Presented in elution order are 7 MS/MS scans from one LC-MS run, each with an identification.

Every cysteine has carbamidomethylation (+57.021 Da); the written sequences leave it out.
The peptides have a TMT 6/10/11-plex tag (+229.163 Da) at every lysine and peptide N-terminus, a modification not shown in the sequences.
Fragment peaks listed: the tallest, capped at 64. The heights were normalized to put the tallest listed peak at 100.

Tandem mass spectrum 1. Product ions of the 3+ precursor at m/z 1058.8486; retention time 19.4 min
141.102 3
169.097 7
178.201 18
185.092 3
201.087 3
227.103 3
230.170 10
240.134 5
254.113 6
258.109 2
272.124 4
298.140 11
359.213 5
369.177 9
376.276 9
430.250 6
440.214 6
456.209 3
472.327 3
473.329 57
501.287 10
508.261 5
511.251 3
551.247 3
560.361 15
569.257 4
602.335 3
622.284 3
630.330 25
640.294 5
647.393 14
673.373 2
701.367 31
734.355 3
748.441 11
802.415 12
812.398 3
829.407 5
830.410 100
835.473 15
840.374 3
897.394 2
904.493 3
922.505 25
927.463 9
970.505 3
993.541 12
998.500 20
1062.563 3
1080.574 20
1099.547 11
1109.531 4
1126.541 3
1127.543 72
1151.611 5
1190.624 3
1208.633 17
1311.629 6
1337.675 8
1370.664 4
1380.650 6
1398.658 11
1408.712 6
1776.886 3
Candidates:
  EAAEAEPAEPSSPAAEAEGASASSTSSPK (prob. 99%)
Fragment matches: 141.102 internal PA-CO | 169.097 internal PA | 185.092 internal PS | 201.087 internal AE | 227.103 internal EP | 230.170 whole tag | 240.134 internal PAA | 254.113 internal AAE-H2O | 258.109 internal AEG | 272.124 internal AAE | 298.140 internal AEP | 359.213 b1 | 369.177 internal AEPA | 376.276 y1 | 430.250 b2 | 440.214 internal PSSPA | 473.329 y2 | 501.287 b3 | 511.251 internal PSSPAA | 560.361 y3 | 569.257 internal PAEPSS | 602.335 a4 | 630.330 b4 | 647.393 y4 | 673.373 a5 | 701.367 b5 | 748.441 y5 | 802.415 a6 | 812.398 b6-H2O | 830.410 b6 | 835.473 y6 | 904.493 y7-H2O | 922.505 y7 | 927.463 b7 | 970.505 a8 | 993.541 y8 | 998.500 b8 | 1062.563 y9-H2O | 1080.574 y9 | 1099.547 a9 | 1109.531 b9-H2O | 1127.543 b9 | 1151.611 y10 | 1190.624 y11-H2O | 1208.633 y11 | 1311.629 b11 | 1337.675 y12 | 1370.664 a12 | 1380.650 b12-H2O | 1398.658 b12 | 1408.712 y13 | 1776.886 y17

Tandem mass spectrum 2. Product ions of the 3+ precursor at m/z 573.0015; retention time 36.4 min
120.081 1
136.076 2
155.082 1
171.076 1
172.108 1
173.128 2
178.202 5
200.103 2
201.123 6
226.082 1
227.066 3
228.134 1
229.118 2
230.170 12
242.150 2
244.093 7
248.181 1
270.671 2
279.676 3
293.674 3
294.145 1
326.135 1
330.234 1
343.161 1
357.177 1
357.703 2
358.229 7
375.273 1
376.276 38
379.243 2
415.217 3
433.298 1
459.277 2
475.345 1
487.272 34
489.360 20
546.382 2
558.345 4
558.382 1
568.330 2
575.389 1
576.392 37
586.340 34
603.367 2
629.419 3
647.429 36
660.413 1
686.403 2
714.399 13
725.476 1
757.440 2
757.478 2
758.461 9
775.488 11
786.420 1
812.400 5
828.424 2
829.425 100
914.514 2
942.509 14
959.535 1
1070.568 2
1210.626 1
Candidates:
  QEVQDLQASLK (prob. 99%)
Fragment matches: 172.108 internal QA-CO | 173.128 internal SL-CO | 200.103 internal QA | 201.123 internal SL | 228.134 internal VQ | 229.118 internal EV | 230.170 whole tag | 242.150 internal LQ | 244.093 internal QD | 330.234 a1 | 343.161 internal VQD | 357.177 internal EVQ | 358.229 b1 | 376.276 y1 | 379.243 y5-H2O^2+ | 459.277 a2 | 487.272 b2 | 489.360 y2 | 558.345 a3 | 558.382 y3-H2O | 568.330 b3-H2O | 576.392 y3 | 586.340 b3 | 629.419 y4-H2O | 647.429 y4 | 686.403 a4 | 714.399 b4 | 757.478 y5-H2O | 758.461 y5-NH3 | 775.488 y5 | 812.400 b5-NH3 | 829.425 b5 | 914.514 a6 | 942.509 b6 | 1070.568 b7 | 1210.626 b9-H2O

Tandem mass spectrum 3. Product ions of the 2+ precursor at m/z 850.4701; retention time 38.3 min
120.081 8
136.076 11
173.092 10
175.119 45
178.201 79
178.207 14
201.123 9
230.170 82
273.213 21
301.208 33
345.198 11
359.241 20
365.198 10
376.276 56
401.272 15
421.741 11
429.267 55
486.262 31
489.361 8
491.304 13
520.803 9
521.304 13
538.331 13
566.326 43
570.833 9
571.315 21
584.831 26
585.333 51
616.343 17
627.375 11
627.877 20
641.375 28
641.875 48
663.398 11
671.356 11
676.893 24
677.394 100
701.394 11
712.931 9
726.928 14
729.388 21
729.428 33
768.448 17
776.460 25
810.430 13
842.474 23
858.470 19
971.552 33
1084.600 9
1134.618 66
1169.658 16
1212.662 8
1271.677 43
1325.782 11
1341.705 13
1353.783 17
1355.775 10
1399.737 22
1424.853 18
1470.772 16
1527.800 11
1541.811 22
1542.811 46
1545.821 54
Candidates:
  AQHYLELGAEIAR (prob. 99%)
Fragment matches: 136.076 imm Y | 175.119 y1 | 230.170 whole tag | 273.213 a1 | 301.208 b1 | 359.241 y3 | 401.272 a2 | 429.267 b2 | 486.262 b6^2+ | 538.331 a3 | 566.326 b3 | 571.315 b8^2+ | 616.343 y6 | 671.356 b10^2+ | 701.394 a4 | 729.388 b4 | 729.428 y7 | 842.474 b5 | 858.470 y8 | 971.552 y9 | 1084.600 b7 | 1134.618 y10 | 1212.662 b9 | 1271.677 y11 | 1341.705 b10 | 1399.737 y12

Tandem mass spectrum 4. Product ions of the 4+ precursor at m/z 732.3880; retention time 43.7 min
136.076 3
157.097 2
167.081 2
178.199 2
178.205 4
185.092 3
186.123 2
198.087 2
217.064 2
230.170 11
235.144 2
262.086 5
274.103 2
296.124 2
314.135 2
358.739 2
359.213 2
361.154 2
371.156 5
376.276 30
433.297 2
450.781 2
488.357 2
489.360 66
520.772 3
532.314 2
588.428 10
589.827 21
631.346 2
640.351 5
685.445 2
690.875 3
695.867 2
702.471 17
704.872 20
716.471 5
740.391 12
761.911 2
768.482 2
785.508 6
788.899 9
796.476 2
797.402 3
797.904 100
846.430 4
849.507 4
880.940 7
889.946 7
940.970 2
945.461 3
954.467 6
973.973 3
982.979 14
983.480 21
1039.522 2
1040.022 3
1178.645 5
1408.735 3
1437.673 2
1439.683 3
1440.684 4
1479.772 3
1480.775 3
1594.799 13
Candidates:
  EKPSYDTEADPSEGLM[Oxidation]NVLK (prob. 99%)
Fragment matches: 136.076 imm Y | 157.097 internal PS-CO | 167.081 internal PS-H2O | 185.092 internal PS | 230.170 whole tag | 262.086 internal M[Oxidation]N | 274.103 internal SEG | 296.124 internal PSE-H2O | 314.135 internal PSE | 358.739 b2^2+ | 359.213 b1 | 361.154 internal M[Oxidation]NV | 371.156 internal ADPS | 376.276 y1 | 450.781 b4^2+ | 489.360 y2 | 532.314 b5^2+ | 588.428 y3 | 589.827 b6^2+ | 631.346 b7-H2O^2+ | 640.351 b7^2+ | 685.445 y4-NH3 | 695.867 b8-H2O^2+ | 702.471 y4 | 704.872 b8^2+ | 716.471 b2 | 740.391 b9^2+ | 785.508 y5-CH4SO | 788.899 b10-H2O^2+ | 797.904 b10^2+ | 846.430 b11^2+ | 849.507 y5 | 880.940 b12-H2O^2+ | 889.946 b12^2+ | 945.461 b13-H2O^2+ | 954.467 b13^2+ | 973.973 b14-H2O^2+ | 982.979 b14^2+ | 983.480 b14^2+ isotope | 1039.522 b15^2+ | 1040.022 b15^2+ isotope | 1178.645 b6 | 1408.735 b8 | 1479.772 b9 | 1480.775 b9 isotope | 1594.799 b10

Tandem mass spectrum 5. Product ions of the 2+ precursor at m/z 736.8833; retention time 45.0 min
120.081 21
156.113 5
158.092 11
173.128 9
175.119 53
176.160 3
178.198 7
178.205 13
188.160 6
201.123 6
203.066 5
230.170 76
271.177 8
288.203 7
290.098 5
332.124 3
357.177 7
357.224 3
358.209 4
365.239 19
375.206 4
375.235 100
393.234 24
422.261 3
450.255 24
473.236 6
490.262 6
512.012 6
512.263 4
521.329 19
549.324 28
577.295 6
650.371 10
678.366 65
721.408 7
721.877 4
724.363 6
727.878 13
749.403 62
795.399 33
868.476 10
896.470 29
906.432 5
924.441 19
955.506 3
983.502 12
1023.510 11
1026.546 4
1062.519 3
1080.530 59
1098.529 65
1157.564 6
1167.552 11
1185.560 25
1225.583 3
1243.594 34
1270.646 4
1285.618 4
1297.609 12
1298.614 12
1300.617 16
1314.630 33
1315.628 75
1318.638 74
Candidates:
  YGVEAFSDSLR (prob. 99%)
Fragment matches: 120.081 imm F | 158.092 y1-NH3 | 173.128 internal SL-CO | 175.119 y1 | 201.123 internal SL | 203.066 internal SD | 230.170 whole tag | 271.177 y2-NH3 | 288.203 y2 | 290.098 internal SDS | 357.177 internal GVEA | 357.224 y3-H2O | 358.209 y3-NH3 | 365.239 a1 | 375.235 y3 | 393.234 b1 | 422.261 a2 | 450.255 b2 | 473.236 y4-NH3 | 490.262 y4 | 512.263 y9^2+ | 521.329 a3 | 549.324 b3 | 577.295 y5 | 650.371 a4 | 678.366 b4 | 721.408 a5 | 724.363 y6 | 727.878 prec-H2O^2+ | 749.403 b5 | 795.399 y7 | 868.476 a6 | 896.470 b6 | 906.432 y8-H2O | 924.441 y8 | 955.506 a7 | 983.502 b7 | 1023.510 y9 | 1062.519 y10-H2O | 1080.530 y10 | 1098.529 b8 | 1157.564 a9 | 1167.552 b9-H2O | 1185.560 b9

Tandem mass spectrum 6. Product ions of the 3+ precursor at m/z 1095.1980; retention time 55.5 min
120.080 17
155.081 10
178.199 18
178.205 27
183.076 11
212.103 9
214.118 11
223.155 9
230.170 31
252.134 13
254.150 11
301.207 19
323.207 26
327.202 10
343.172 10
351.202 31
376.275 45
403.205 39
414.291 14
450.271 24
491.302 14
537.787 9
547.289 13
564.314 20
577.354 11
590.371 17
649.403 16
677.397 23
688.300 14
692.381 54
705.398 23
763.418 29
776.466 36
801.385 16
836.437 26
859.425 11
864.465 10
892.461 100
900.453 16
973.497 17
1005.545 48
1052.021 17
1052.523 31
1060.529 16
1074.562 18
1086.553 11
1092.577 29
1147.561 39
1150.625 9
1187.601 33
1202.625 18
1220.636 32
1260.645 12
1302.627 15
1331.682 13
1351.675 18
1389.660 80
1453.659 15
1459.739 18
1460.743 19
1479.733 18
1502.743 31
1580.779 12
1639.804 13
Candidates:
  ALYDAELSQMQTHISDTSVVLSM[Oxidation]DNNR (prob. 99%)
Fragment matches: 230.170 whole tag | 301.207 b1 | 403.205 y3 | 414.291 b2 | 577.354 b3 | 688.300 y6-CH4SO | 692.381 b4 | 763.418 b5 | 801.385 y7-CH4SO | 859.425 b13^2+ | 864.465 a6 | 892.461 b6 | 900.453 y8-CH4SO | 1005.545 b7 | 1074.562 b8-H2O | 1086.553 y10-CH4SO | 1092.577 b8 | 1187.601 y11-CH4SO | 1202.625 b9-H2O | 1220.636 b9 | 1302.627 y12-CH4SO | 1351.675 b10 | 1389.660 y13-CH4SO | 1453.659 y13 | 1479.733 b11 | 1502.743 y14-CH4SO | 1580.779 b12 | 1639.804 y15-CH4SO

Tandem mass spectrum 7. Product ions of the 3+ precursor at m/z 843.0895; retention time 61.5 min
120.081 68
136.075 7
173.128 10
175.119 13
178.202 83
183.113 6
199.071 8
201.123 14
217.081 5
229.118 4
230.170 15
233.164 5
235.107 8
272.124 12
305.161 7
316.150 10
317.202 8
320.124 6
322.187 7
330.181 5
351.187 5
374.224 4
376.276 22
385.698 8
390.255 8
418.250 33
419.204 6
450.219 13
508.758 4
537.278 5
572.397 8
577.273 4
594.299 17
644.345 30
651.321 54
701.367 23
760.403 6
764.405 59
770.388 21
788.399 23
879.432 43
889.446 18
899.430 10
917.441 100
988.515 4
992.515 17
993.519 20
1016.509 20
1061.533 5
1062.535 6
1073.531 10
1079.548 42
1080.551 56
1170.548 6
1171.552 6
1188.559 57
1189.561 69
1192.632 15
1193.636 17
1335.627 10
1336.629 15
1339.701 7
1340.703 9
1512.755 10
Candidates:
  STPEGSEVGDFLSLDLGGTNFR (prob. 99%)
Fragment matches: 120.081 imm F | 173.128 internal LS-CO | 175.119 y1 | 183.113 internal LS-H2O | 199.071 internal SE-H2O | 201.123 internal LS | 217.081 internal SE | 229.118 internal EV | 230.170 whole tag | 272.124 internal VGD | 305.161 y2-NH3 | 316.150 internal SEV | 317.202 b1 | 320.124 internal GDF | 322.187 y2 | 390.255 a2 | 418.250 b2 | 419.204 y3-NH3 | 537.278 y4 | 577.273 y5-NH3 | 594.299 y5 | 644.345 b4 | 651.321 y6 | 701.367 b5 | 760.403 a6 | 764.405 y7 | 770.388 b6-H2O | 788.399 b6 | 879.432 y8 | 889.446 a7 | 899.430 b7-H2O | 917.441 b7 | 988.515 a8 | 992.515 y9 | 993.519 y9 isotope | 1016.509 b8 | 1061.533 y10-H2O | 1073.531 b9 | 1079.548 y10 | 1080.551 y10 isotope | 1170.548 b10-H2O | 1171.552 b10-H2O isotope | 1188.559 b10 | 1189.561 b10 isotope | 1192.632 y11 | 1193.636 y11 isotope | 1335.627 b11 | 1336.629 b11 isotope | 1339.701 y12 | 1340.703 y12 isotope

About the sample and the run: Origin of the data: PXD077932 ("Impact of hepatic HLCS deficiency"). The sample material stems from Mus musculus. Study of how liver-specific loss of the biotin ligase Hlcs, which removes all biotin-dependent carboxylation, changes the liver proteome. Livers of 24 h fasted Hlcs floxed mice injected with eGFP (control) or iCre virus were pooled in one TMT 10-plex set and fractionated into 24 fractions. Sample conditions: run type: fraction series; material: liver; genotype: Hlcs floxed; time: 24 h fasted; tmt mix: eGFP-injected control and iCre-injected Hlcs liver knockout; fraction: 1. Proteins were subjected to digestion with trypsin. For these measurements the instrument was Orbitrap Fusion Lumos and fragmentation was done by HCD.